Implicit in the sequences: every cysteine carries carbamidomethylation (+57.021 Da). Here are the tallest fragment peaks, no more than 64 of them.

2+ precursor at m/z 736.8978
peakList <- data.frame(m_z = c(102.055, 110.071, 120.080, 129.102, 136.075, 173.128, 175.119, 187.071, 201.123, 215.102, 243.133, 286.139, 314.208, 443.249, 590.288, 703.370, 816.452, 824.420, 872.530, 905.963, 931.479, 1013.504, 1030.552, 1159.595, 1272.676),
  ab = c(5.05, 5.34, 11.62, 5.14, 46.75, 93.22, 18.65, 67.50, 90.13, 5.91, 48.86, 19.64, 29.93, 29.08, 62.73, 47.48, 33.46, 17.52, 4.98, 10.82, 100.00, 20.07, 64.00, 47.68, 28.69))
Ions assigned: 175.119 is y1 | 590.288 is y5 | 703.370 is y6 | 816.452 is y7 | 931.479 is y8 | 1030.552 is y9 | 1159.595 is y10 | 1272.676 is y11 | 201.123 is b2 | 314.208 is b3 | 443.249 is b4 | 173.128 is a2 | 187.071 is int(EG) | 215.102 is int(VD) | 243.133 is int(LE) | 102.055 is immonium E
Likeliest peptide: SILEVDLLTQEGR (confident)
Modified residues: none | Molecular formula: C63H109N17O23 | Monoisotopic mass: 1471.7882 Da | Precursor mass error: -4.9 ppm

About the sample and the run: The sample is from Pseudomonas putida KT2440. Sample conditions: strain: PaW85 (KT2440 isogenic); material: whole cells; genotype: rluA deletion; medium: M9 glucose + casamino acids; time: mid-log phase. The proteins had been digested by trypsin. MS instrument: LTQ Orbitrap XL.